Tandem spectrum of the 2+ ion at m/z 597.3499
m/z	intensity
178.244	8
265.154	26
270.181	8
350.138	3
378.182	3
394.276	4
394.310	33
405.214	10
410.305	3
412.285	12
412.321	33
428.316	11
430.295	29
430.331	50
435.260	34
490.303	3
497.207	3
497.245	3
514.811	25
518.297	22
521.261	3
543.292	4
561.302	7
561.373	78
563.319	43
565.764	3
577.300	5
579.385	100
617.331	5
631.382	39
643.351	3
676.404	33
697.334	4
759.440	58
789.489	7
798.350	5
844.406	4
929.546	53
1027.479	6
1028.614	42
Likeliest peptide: LYQILQGIVF
Posterior probability: 99%
Chemical formula: C59H92N12O14; Precursor error: -0.3 ppm; Matched intensity: 46%; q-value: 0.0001; Protein: Cyclin-dependent kinase 1 (CDK1, P06493); Protein positions: 109-118; Species: Homo sapiens; Order not fixed by the main ion series: L1-Q3, G7-I8
Peak annotations: b6 = 759.440; b8 = 929.546; y5 = 563.319; b9 = 1028.614; b5 = 631.382; y4 = 435.260; y6 = 676.404; y2 = 265.154; b4 = 518.297; b3 = 405.214; int(GIV) = 270.181; y7 = 789.489; a4 = 490.303

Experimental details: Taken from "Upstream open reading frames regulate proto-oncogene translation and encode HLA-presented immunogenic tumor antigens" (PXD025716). Species of origin: Homo sapiens. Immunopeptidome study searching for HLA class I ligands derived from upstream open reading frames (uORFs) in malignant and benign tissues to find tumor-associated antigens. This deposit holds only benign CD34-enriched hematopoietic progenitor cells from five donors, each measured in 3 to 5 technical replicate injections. Experimental condition: material: CD34-enriched hematopoietic progenitor cells from mobilized blood; clinical group: benign (no hematological malignancy); extract: HLA class I peptides (W6/32 immunoaffinity); method: nano-LC-MS/MS, Orbitrap Fusion Lumos, CID, positive. No protease digestion was performed before the peptides were measured. Fragmented by CID.